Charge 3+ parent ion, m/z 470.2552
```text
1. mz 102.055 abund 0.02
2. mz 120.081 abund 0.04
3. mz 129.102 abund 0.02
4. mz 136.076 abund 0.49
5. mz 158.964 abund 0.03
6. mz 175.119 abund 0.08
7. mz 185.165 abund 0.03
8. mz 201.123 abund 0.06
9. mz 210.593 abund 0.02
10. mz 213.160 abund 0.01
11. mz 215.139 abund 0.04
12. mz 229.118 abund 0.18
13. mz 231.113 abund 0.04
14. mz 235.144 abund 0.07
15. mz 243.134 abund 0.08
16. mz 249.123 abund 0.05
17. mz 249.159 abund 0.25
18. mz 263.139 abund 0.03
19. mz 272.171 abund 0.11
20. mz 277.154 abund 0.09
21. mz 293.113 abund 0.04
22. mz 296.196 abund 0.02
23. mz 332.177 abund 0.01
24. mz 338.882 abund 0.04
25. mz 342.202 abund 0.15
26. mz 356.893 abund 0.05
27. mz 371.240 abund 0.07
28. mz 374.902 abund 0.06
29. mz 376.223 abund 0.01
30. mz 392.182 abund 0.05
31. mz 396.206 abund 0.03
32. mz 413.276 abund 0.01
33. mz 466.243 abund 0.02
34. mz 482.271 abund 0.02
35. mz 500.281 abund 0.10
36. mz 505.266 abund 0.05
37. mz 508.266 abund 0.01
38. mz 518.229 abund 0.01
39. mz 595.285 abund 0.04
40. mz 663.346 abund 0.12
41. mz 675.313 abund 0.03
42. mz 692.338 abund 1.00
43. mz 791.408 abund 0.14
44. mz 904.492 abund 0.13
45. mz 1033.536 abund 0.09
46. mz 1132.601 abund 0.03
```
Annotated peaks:
175.119  y1
466.243  y3
595.285  y4
692.338  y5
791.408  y6
396.206  y6++
904.492  y7
1033.536  y8
1132.601  y9
277.154  b2
376.223  b3
505.266  b4
675.313  y5-NH3
508.266  y8-H2O++
249.159  a2
185.165  internal-LV-CO
201.123  internal-VE-CO
213.160  internal-LV
215.139  internal-EL-CO
229.118  internal-VE
235.144  internal-YV-CO
243.134  internal-EL
263.139  internal-YV
342.202  internal-VEL
392.182  internal-YVE
518.229  internal-PEM[+31.9898]K
102.055  E immonium
136.076  Y immonium
What it could be:
1. LYVELVPEM[+31.9898]KR (confidence 90%)
PTMs: dioxidation on M9 | Elemental formula: C63H105N15O19S | Mass error: +0.4 ppm | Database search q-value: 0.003 | Protein match: Putative S-layer domain protein (NCAV_1577, A0A2K5ASX3) | Residues: 45-55 | Taxon: Candidatus Nitrosocaldus | Precursor neutral mass: 1407.744 Da

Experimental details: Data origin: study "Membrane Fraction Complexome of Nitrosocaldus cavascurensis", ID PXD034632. Taxonomy: Candidatus Nitrosocaldus cavascurensis. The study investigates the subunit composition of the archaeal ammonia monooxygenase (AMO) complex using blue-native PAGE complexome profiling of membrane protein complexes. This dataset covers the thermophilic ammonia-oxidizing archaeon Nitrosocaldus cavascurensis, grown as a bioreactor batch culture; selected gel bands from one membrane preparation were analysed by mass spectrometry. Recorded for this sample: material: cell membrane fraction; medium: freshwater medium with 1 mM ammonium chloride and 1 mM pyruvate; setting: bioreactor batch culture at 68 °C, pH 7.0; extract: n-dodecyl-beta-D-maltoside solubilized membrane proteins, blue-native PAGE gel bands. Digestion of the proteins employed trypsin. Source instrument: Q Exactive HF. Fragment m/z values are singly charged equivalents where a charge could be assigned, and as recorded otherwise.